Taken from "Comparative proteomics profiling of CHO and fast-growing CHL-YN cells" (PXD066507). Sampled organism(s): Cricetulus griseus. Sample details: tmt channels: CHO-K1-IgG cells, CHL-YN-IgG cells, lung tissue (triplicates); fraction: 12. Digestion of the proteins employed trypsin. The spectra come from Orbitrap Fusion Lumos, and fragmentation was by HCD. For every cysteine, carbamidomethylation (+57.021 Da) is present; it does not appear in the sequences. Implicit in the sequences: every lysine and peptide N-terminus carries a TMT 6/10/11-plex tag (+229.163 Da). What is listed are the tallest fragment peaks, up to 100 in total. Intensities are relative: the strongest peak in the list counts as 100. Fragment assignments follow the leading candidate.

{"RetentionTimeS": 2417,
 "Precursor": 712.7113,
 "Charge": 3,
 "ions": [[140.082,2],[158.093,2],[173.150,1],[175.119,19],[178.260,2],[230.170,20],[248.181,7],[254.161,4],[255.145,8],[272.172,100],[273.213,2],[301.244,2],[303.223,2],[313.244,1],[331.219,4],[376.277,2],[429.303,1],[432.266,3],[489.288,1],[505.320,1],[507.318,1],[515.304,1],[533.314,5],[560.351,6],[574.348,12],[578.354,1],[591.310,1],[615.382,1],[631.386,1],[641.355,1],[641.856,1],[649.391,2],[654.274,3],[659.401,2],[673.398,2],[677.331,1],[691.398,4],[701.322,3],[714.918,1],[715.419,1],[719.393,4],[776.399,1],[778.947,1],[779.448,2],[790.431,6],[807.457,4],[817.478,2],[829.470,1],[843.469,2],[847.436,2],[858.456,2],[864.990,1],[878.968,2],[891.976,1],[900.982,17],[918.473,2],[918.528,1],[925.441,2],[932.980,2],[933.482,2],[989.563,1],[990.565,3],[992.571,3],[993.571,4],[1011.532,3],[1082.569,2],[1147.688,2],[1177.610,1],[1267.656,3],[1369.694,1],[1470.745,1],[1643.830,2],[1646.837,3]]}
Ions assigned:
y1 175.119
y2 272.172
b1 331.219
b2 432.266
b3 533.314
b4 719.393
b5 790.431
b6 1147.688
b6^2 574.348
b8^2 673.398
b12^2 932.980
y1-NH3 158.093
y2-H2O 254.161
y2-NH3 255.145
y8-CH4SO 925.441
b3-H2O 515.304
a1 303.223
a3 505.320
a4 691.398
internal AK 429.303
internal WAK 615.382
intact tag 230.170
b12^2 M+1 933.482
Likeliest peptide: TTTWAKPTM(ox)QEDPR (high)
Calculated mass: 2135.1087 Da
Observed mass: 2135.112 Da
Order not shown by the fragments: P7-T8, M9-D12